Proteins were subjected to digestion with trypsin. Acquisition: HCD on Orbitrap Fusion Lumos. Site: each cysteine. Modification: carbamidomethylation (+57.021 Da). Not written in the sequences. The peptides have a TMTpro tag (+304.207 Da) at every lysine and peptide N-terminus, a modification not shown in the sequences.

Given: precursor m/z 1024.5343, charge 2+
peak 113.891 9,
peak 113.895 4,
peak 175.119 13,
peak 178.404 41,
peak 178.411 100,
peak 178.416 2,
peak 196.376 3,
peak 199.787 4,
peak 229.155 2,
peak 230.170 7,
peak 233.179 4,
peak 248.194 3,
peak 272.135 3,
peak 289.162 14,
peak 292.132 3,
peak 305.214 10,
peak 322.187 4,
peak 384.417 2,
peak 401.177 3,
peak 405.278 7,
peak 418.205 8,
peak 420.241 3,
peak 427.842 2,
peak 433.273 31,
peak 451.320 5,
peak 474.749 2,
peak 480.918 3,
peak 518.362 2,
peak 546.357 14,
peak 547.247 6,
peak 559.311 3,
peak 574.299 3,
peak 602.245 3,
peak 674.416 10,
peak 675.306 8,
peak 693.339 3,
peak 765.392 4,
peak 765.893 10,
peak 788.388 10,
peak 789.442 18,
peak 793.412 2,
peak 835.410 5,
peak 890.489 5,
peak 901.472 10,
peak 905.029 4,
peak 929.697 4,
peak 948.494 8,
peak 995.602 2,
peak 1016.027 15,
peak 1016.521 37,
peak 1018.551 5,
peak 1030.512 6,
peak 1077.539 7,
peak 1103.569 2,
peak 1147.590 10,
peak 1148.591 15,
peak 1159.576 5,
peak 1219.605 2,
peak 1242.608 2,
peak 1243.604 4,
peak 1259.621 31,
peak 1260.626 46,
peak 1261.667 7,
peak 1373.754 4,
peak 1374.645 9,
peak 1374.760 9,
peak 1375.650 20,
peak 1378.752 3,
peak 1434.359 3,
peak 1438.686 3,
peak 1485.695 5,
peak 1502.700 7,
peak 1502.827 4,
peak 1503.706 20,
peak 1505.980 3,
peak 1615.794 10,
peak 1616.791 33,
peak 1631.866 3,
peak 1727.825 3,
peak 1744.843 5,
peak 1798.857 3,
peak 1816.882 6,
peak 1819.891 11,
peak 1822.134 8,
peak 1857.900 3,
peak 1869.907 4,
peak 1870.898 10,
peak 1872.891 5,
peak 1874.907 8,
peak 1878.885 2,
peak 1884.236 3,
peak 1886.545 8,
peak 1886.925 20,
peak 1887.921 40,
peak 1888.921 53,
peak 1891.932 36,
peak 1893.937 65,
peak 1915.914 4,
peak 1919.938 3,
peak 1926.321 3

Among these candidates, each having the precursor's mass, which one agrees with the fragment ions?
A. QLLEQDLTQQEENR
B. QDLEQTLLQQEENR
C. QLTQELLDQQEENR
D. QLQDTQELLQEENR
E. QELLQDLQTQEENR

Candidate D. b and y ions matched to peaks: 10 for A, 8 for B, 10 for C, 20 for D and 8 for E.

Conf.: secure
Labelled peaks:
m/z 175.119: y1
m/z 272.135: y2-NH3
m/z 289.162: y2
m/z 305.214: tag ion
m/z 401.177: y3-NH3
m/z 405.278: a1
m/z 418.205: y3
m/z 433.273: b1
m/z 518.362: a2
m/z 546.357: b2
m/z 547.247: y4
m/z 674.416: b3
m/z 675.306: y5
m/z 788.388: y6
m/z 789.442: b4
m/z 890.489: b5
m/z 901.472: y7
m/z 1016.027: precursor-NH3^2
m/z 1016.521: precursor-NH3^2 isotope
m/z 1018.551: b6
m/z 1030.512: y8
m/z 1147.590: b7
m/z 1259.621: y10
m/z 1260.626: y10 isotope
m/z 1373.754: b9
m/z 1374.645: y11
m/z 1502.700: y12
m/z 1615.794: y13